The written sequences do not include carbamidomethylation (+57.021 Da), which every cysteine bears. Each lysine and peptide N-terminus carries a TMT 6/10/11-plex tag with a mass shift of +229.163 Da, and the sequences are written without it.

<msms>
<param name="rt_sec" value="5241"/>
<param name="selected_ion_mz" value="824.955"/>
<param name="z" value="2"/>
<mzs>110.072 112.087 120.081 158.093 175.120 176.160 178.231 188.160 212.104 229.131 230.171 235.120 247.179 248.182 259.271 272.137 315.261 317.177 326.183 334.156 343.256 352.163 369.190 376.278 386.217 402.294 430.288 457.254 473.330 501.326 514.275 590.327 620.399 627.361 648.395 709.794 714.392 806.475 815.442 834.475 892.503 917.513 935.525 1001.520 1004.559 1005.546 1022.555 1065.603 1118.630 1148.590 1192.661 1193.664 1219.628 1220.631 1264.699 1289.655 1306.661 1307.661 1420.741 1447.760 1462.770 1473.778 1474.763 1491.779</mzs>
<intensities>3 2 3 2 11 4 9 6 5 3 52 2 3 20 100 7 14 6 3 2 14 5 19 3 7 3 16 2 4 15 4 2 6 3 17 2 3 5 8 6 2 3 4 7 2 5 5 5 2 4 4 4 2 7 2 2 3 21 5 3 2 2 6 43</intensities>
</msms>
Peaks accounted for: y_1 175.120, y_3 386.217, y_4 457.254, y_5 514.275, y_6 627.361, y_7 714.392, y_8 815.442, y_9 1001.520, y_10 1148.590, y_11 1219.628, y_12 1306.661, b_1 343.256, b_2 430.288, b_3 501.326, b_4 648.395, b_5 834.475, b_6 935.525, b_7 1022.555, b_9 1192.661, y_1-NH3 158.093, y_2-NH3 272.137, y_3-NH3 369.190, b_6-H2O 917.513, a_1 315.261, a_2 402.294, a_3 473.330, a_4 620.399, a_5 806.475, immonium R-NH3 112.087, immonium F 120.081, intact tag 230.171, b_9 M+1 1193.664
Peptide call: LSAFWTSLGAPNR (99%)
Formula: C73[13C]4H118N19[15N]O20
Explained intensity: 48%
Cleavages seen: 11 of 12
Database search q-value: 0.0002
Observed mass: 1647.895 Da

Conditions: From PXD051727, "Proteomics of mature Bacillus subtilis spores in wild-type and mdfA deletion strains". Biological source: Bacillus subtilis PY79. Conditions of this sample: strain: PY79; material: mature spores; extract: high pH reversed-phase peptide fraction; fraction: 8. Digest: trypsin. Instrument used: Orbitrap Fusion.